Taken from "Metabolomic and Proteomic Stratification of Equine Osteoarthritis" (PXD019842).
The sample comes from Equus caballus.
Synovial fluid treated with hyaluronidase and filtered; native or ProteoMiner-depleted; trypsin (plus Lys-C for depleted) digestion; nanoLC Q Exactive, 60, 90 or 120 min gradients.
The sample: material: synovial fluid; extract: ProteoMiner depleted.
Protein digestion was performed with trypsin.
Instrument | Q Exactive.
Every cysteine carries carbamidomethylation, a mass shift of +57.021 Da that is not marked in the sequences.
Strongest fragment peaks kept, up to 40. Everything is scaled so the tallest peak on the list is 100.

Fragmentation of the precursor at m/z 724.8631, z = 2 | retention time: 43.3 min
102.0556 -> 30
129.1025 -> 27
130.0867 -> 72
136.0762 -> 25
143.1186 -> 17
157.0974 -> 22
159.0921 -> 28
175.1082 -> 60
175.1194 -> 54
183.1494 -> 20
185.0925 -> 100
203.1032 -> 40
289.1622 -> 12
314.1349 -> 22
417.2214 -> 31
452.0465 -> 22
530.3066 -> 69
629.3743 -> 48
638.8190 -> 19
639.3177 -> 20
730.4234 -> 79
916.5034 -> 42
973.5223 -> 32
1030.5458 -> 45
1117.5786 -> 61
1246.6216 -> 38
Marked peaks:
- y(1) +R, 175.12
- y(2) +N, 289.16
- y(3) +Q, 417.22
- y(4) +I, 530.31
- y(5) +V, 629.37
- y(6) +T, 730.42
- y(7) +W, 916.50
- y(8) +G, 973.52
- y(9) +G, 1030.55
- y(10) +S, 1117.58
- y(11) +E, 1246.62
- b(2) +TT, 203.10
- b(2)-H2O, 185.09
- b(3)-H2O, 314.13
- a(2), 175.11
- imm. E, 102.06
- imm. W, 159.09
Match: TTESGGWTVIQNR, probability 99%
Mods: none | Monoisotopic mass: 1447.7056 Da | Error: +4.2 ppm | Intensity explained: 76% | Species: Equus caballus | Peptide ends: one end was not made by the enzyme | Residues whose order the peaks leave open: none